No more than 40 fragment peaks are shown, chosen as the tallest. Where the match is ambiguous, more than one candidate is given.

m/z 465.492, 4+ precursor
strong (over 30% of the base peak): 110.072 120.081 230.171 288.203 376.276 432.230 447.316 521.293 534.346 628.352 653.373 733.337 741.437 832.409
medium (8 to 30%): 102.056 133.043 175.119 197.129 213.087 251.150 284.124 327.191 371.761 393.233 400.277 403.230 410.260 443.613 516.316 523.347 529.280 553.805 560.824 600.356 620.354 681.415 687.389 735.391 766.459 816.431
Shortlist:
1. [TMT6plex]-YQVDPDAC[Carbamidomethyl]FSAK[TMT6plex], probability 0.99
Calculated monoisotopic mass: 1857.9337 Da
Intensity explained: 30%
Bonds covered: 7 of 11
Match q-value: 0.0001
Neutral mass: 1857.939 Da
Fragment ions: 376.28 y1, 521.29 b2, 120.08 imm. F, 447.32 y2, 230.17 cleaved tag, 534.35 y3, 735.39 b4, 393.23 b1, 133.04 imm. C(cam), 681.42 y4, 284.12 int. PDA
Probably mixed in: [TMT6plex]-SDPVLHIDLR (3+), giving 175.12 y1, 288.20 y2, 403.23 y3, 432.23 b2, 516.32 y4, 529.28 b3, 628.35 b4, 653.37 y5, 741.44 b5, 766.46 y6

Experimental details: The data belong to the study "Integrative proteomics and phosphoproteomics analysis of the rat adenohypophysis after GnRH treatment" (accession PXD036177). Source organism: Rattus norvegicus. The sample: material: adenohypophysis; multiplexed conditions: negative control and GnRH (gonadorelin) treated. Proteins were subjected to digestion with trypsin. Instrument and fragmentation method: Q Exactive HF, HCD.